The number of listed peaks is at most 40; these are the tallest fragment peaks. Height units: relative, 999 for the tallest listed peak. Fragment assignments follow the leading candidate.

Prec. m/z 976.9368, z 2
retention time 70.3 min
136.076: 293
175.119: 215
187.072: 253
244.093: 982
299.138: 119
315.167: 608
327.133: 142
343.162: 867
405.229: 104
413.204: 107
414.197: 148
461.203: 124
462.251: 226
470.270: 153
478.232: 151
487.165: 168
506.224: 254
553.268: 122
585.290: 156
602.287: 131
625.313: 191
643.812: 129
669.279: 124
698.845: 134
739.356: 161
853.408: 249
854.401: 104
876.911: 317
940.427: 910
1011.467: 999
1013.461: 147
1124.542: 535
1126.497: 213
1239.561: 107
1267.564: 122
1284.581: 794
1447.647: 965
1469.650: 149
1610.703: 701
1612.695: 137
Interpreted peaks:
  175.119 y1
  405.229 y3
  462.251 y4
  625.313 y5
  739.356 y6
  853.408 y7
  940.427 y8
  1011.467 y9
  1124.542 y10
  1284.581 y11
  1447.647 y12
  1610.703 y13
  187.072 b2
  244.093 b3
  343.162 b4
  506.224 b5
  669.279 b6
  1267.564 y11-NH3
  315.167 a4
  478.232 a5
  299.138 internal YY-CO
  327.133 internal YY
  487.165 internal YYC(+57.02)
  136.076 immonium Y
Peptide call: DAGVYYC(+57.02)LASNNYGMVR
Confidence in the match: firm, 99%
Could also be: none
Modifications: carbamidomethylation on C7 | Formula: C84H125N23O27S2 | Calculated monoisotopic mass: 1951.8557 Da | Error: +1.7 ppm | Share of listed intensity explained: 81% | Bonds covered: 14 of 16 | Protein: Contactin-1 (Cntn1, P12960) | Organism: Mus musculus | Residues the ladder does not order: D1-A2, M15-V16

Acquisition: Material from Mus musculus was analysed. Recorded for this sample: material: brain tryptic digest; dose: 100 ng peptide injected. The protease used was trypsin. Instrument: Q Exactive (fragmentation by HCD).